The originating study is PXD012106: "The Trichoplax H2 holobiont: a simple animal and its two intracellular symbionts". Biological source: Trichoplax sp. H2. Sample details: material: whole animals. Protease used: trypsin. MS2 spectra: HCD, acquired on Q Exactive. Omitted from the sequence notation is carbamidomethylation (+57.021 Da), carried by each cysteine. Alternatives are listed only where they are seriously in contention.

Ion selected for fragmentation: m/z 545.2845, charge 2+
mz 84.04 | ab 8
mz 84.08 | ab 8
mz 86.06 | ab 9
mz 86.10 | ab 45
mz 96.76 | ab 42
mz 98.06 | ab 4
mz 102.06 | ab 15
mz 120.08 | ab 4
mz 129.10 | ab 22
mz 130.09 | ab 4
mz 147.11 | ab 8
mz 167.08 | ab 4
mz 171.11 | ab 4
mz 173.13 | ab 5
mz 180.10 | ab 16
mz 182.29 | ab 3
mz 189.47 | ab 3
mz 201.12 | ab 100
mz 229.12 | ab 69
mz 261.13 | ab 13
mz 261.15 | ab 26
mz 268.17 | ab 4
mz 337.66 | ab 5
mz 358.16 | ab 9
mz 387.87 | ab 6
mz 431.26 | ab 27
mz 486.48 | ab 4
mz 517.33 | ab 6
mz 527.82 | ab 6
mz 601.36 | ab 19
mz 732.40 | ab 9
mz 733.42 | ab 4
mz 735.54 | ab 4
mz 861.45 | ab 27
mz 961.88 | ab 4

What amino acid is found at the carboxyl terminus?
Residue: lysine (K).

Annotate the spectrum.
  147.11 y1
  261.15 y2
  431.26 y4
  601.36 y6
  732.40 y7
  861.45 y8
  229.12 b2
  358.16 b3
  129.10 y1-H2O
  130.09 y1-NH3
  201.12 a2
  171.11 int(AV)
  84.04 E-H2O immonium
  84.08 K-NH3 immonium
  86.10 L/I immonium
  102.06 E immonium

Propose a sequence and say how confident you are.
{"VEEMAVGLNK": "99%"}

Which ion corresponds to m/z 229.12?
The peak at m/z 229.12 is assigned to b2, which represents the first 2 residues (VE), charge 1+.

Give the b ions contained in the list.
b2 and b3.

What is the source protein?
60S ribosomal protein L36 (TRIADDRAFT_37369, B3RS96, Trichoplax adhaerens), residues 2 to 11.